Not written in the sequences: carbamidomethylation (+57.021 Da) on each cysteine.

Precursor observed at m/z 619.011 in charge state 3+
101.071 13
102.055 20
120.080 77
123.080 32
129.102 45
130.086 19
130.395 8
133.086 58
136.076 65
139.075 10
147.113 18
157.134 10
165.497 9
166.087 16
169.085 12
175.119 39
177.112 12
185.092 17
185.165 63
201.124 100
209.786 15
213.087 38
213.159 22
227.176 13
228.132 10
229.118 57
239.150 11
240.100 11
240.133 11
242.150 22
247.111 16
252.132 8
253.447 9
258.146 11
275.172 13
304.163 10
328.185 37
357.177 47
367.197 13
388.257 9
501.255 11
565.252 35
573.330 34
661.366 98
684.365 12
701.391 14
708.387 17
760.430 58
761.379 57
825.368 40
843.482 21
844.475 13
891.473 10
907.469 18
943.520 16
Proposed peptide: VILQDITELEQANLQK
Confidence in the match: fairly high, 90%
Chemical formula: C81H139N21O28
Theoretical neutral mass: 1854.0098 Da
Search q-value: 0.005
Observed mass: 1854.011 Da
Order taken from the database: V1-I2, L3-E8, L9-E10, A12-N13
Assignments: Imm-Q at 101.071, Imm-E at 102.055, y(1)-H2O at 129.102, y(1)-NH3 at 130.086, y(1) at 147.113, a(2) at 185.165, b(2) at 213.159, y(2)-NH3 at 258.146, y(2) at 275.172, y(3) at 388.257, y(5) at 573.330, y(6)-NH3 at 684.365, y(6) at 701.391, y(8) at 943.520

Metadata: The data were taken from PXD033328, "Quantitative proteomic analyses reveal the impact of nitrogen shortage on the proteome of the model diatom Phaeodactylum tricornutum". Species: Phaeodactylum tricornutum. Sample details: strain: Pt1 CCMP2561; material: cells; time: 7 days. Proteins were subjected to digestion with trypsin. Note that the data were acquired on Q Exactive HF with HCD fragmentation.